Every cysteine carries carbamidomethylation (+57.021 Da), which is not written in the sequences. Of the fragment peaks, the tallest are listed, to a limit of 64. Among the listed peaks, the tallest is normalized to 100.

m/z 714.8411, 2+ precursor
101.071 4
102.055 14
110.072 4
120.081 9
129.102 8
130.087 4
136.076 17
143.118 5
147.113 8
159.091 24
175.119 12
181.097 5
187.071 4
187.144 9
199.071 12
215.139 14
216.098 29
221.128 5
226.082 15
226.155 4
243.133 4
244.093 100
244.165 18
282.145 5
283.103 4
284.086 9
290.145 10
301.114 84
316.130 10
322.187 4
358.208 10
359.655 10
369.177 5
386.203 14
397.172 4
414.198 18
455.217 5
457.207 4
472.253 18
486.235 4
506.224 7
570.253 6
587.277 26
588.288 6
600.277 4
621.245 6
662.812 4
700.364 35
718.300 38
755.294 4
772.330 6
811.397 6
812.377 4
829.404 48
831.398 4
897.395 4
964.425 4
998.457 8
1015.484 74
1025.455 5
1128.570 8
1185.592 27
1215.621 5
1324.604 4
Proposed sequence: NEGLWEIDNNPK 99%
Chemical formula: C62H93N17O22
Bonds covered: 10 of 11
Protein match: PC4 and SFRS1-interacting protein (PSIP1, O75475)
Order not shown by the fragments: N1-E2
Fragment assignments: 244.09 [b2] | 301.11 [b3] | 1015.48 [y8] | 829.40 [y7] | 700.36 [y6] | 216.10 [a2] | 1185.59 [y10] | 587.28 [y5] | 159.09 [imm W] | 472.25 [y4] | 244.17 [y2] | 414.20 [b4] | 226.08 [b2-H2O] | 215.14 [int(EI-CO)] | 102.06 [imm E] | 386.20 [a4] | 316.13 [int(WE)] | 358.21 [y3] | 284.09 [b3-NH3] | 129.10 [y1-H2O] | 998.46 [y8-NH3] | 147.11 [y1] | 1128.57 [y9] | 811.40 [y7-H2O] | 570.25 [y5-NH3] | 457.21 [int(IDNN)] | 600.28 [b5] | 226.16 [y2-H2O] | 283.10 [b3-H2O] | 243.13 [int(EI)] | 486.24 [int(EGLW)] | 812.38 [y7-NH3] | 397.17 [b4-NH3] | 187.07 [int(EG)] | 130.09 [y1-NH3]

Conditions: Species sampled: Homo sapiens. Experimental condition: run type: fraction series; strain: Hep3B; material: cells; health: hepatocellular carcinoma; method: Q Exactive, data-dependent LC-MS/MS; fraction: fraction 21. Method used for fragmentation: HCD.